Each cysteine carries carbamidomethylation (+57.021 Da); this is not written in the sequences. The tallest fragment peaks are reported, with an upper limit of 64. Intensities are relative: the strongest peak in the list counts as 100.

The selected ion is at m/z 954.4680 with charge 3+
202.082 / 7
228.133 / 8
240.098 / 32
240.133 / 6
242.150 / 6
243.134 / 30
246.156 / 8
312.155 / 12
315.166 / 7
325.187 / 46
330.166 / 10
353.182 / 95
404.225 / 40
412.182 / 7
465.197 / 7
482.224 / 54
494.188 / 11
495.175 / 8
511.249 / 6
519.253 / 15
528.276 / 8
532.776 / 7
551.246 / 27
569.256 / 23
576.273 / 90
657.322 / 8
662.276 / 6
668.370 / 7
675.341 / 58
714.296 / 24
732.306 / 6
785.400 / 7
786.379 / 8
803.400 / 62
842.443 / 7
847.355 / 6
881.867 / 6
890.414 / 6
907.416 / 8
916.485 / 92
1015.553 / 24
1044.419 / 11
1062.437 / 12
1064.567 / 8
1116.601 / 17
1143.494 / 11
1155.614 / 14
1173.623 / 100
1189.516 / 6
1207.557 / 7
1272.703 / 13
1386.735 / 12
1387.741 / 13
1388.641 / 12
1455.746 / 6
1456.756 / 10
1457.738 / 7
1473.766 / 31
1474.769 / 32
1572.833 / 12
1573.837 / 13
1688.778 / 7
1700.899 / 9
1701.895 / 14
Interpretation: (pyro)-QQIESYDQSVQVSNVGTVLQVGDGTAR
Est. probability: 99%
Modified residues: cyclisation to pyroglutamate on the N-terminus | Theoretical neutral mass: 2860.3839 Da | Mass error: -0.6 ppm | Matched intensity: 88% | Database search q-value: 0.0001 | From protein: ATP synthase subunit alpha (atpA, P27179) | Position in protein: 15-41 | Organism: Synechocystis sp. | Order taken from the database: Q1-Q2, Y6-D7, Q8-S9, N14-V15, G24-T25, A26-R27
Assignments: int. SN (202.082), int. VQ (228.133), b2 (240.098), int. QI (242.150), int. IE (243.134), y2 (246.156), int. IES-H2O (312.155), int. QSV (315.166), a3 (325.187), int. IES (330.166), b3 (353.182), y4 (404.225), b4-NH3 (465.197), b4 (482.224), int. SYDQ (494.188), int. ESYD (495.175), y5 (519.253), b5-H2O (551.246), b5 (569.256), y6 (576.273), y7 (675.341), y8-NH3 (786.379), y8 (803.400), y17-NH3²⁺ (842.443), b7 (847.355), y9 (916.485), y10 (1015.553), b9-H2O (1044.419), b9 (1062.437), y11 (1116.601), b10-H2O (1143.494), y12-H2O (1155.614), y12 (1173.623), y14 (1386.735), y14+i (1387.741), b12 (1388.641), y15-H2O (1455.746), y15-H2O+i (1456.756), y15 (1473.766), y15+i (1474.769), y16 (1572.833), y16+i (1573.837), b15 (1688.778), y17 (1700.899), y17+i (1701.895)

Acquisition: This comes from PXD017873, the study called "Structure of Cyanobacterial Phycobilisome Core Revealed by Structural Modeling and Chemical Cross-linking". Sample source (organism): Synechocystis sp. PCC 6803 substr. GT-S. Experimental condition: treatment: BS3 chemical cross-linking. The digest was prepared with trypsin. MS/MS acquired on Q Exactive HF.